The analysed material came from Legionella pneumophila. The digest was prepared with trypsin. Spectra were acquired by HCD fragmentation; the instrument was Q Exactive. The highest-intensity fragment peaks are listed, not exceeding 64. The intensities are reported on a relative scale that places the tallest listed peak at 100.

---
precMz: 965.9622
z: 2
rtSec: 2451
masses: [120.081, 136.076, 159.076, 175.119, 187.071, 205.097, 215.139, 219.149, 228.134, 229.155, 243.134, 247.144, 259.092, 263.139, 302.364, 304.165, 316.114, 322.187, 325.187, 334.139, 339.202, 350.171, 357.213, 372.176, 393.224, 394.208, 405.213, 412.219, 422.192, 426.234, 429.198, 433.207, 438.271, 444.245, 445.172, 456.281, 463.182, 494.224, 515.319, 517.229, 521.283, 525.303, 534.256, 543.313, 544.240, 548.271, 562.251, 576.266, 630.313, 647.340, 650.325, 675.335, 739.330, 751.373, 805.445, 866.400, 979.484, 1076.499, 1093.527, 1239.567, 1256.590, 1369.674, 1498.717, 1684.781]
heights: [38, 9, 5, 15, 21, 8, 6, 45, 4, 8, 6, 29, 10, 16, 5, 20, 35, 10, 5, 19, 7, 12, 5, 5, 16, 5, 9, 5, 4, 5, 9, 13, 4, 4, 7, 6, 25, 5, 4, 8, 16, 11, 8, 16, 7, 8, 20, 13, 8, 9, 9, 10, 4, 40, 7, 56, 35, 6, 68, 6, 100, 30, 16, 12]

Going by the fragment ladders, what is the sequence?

Precursor m/z 965.9622 at 2+ works out to 1929.910 Da neutral mass.

y series, read from the C-terminus, beginning at water plus a proton (19.018):
y1 175.119: +156.101 = R
y2 322.187: +147.068 = F
y3 393.224: +71.037 = A
y4 521.283: +128.059 = Q
y5 650.325: +129.042 = E
y6 751.373: +101.048 = T
y7 866.400: +115.027 = D
y8 979.484: +113.084 = L/I
y9 1093.527: +114.043 = N
y10 1256.590: +163.063 = Y
y11 1369.674: +113.084 = L/I
y12 1498.717: +129.043 = E
y 1684.781: +186.064 = maybe W, or A + D, or E + G; order not shown
End of the y ladder to MH+: 246.14 = maybe F + V; order not shown

b ladder, starting at 1.007 for a proton, read from the N-terminus:
b2 247.144: +246.137 = maybe F + V; order not shown
b3 304.165: +57.021 = G
b4 433.207: +129.042 = E
b5 562.251: +129.044 = E
b6 675.335: +113.084 = L/I

Partial sequence: <246.137>GEELYNLDTEQAFR. L = Leu or Ile.

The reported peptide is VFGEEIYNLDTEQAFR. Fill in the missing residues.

246.137 Da is VF, whose residues add up to 246.137.
The peptide's calculated mass is 1929.911 Da.

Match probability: 99%
Ion assignments: immonium F (120.081); immonium Y (136.076); internal GE-CO (159.076); y1 (175.119); internal GE (187.071); internal FG (205.097); internal EI-CO (215.139); a2 (219.149); internal NL (228.134); internal EI (243.134); b2 (247.144); internal EE (259.092); b3 (304.165); internal GEE (316.114); y2 (322.187); internal FGE (334.139); internal EEI (372.176); y3 (393.224); a4 (405.213); internal GEEI (429.198); b4 (433.207); internal FGEE (463.182); y4 (521.283); a5 (534.256); b5-H2O (544.240); b5 (562.251); a6 (647.340); y5 (650.325); b6 (675.335); y6 (751.373); y7 (866.400); y8 (979.484); y9-NH3 (1076.499); y9 (1093.527); y10-NH3 (1239.567); y10 (1256.590); y11 (1369.674); y12 (1498.717); y14 (1684.781)